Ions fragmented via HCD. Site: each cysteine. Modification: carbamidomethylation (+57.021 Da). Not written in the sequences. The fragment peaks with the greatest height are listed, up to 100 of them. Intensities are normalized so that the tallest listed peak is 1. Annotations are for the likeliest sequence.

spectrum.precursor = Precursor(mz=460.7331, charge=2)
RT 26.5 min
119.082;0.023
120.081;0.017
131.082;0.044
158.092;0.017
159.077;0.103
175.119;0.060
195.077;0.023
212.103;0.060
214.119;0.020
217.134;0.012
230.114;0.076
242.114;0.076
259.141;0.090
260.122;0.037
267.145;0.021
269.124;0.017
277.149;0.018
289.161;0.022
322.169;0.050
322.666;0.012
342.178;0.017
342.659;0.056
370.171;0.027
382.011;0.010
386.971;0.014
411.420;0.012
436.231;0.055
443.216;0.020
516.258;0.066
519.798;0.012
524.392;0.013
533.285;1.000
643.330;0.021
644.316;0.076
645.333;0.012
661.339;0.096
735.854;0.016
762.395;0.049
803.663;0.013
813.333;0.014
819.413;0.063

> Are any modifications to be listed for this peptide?
None.

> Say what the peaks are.
y(4): 533.285
b(2): 159.077
y(5): 661.339
y(5)-NH3: 644.316
internal TQ: 230.114
b(3)-H2O: 242.114
y(4)-NH3: 516.258
y(7): 819.413
y(1): 175.119
internal TQ-H2O: 212.103
y(3): 436.231
y(6): 762.395
a(2): 131.082
b(3): 260.122
b(4)-H2O: 370.171
y(2): 289.161
y(4) 2+: 267.145
F immonium: 120.081
y(1)-NH3: 158.092
y(5)-NH3 2+: 322.666

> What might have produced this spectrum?
TGTQPFNR
ID confidence: secure, 99%

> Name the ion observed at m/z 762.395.
m/z 762.395 = y(6); the last 6 residues (TQPFNR), charge 1+.

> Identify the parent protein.
Beta-1,4-galactosyltransferase 6 (B4GALT6, Q9UBX8), residues 197 to 204.